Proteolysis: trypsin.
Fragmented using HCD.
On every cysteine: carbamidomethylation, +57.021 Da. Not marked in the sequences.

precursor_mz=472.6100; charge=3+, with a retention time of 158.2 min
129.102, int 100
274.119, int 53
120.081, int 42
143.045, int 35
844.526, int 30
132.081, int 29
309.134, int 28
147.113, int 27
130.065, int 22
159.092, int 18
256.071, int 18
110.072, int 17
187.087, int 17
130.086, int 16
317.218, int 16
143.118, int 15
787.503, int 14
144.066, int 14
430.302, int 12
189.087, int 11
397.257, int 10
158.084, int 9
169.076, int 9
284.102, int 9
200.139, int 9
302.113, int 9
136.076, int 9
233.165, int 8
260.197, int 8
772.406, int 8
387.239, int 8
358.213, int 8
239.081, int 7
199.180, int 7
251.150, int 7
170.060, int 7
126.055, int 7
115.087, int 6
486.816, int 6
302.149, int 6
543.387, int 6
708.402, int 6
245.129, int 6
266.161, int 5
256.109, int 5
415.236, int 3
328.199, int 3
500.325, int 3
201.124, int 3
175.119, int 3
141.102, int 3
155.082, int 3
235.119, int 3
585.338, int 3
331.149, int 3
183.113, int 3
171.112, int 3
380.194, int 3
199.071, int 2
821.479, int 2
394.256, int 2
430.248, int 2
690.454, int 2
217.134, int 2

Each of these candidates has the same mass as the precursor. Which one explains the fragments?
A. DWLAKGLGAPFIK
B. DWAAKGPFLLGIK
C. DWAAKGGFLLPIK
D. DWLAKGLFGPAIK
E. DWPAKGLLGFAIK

DWAAKGPFLLGIK, labeled B. b and y ions matched in the spectrum: 3 for A, 11 for B, 7 for C, 3 for D and 3 for E.

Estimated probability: 90%
Annotated peaks: 147.11: y_1 +K; 260.20: y_2 +I; 317.22: y_3 +G; 430.30: y_4 +L; 543.39: y_5 +L; 690.45: y_6 +F; 787.50: y_7 +P; 394.26: y_7^2; 844.53: y_8 +G; 486.82: y_9^2 +K; 302.11: b_2 +DW; 129.10: y_1-18; 130.09: y_1-17; 284.10: b_2-18; 274.12: a_2; 708.40: precursor^2; 302.15: int(GPF); 328.20: int(AAKG); 358.21: int(PFL); 415.24: int(GPFL); 430.25: int(KGPF); 120.08: imm F; 159.09: imm W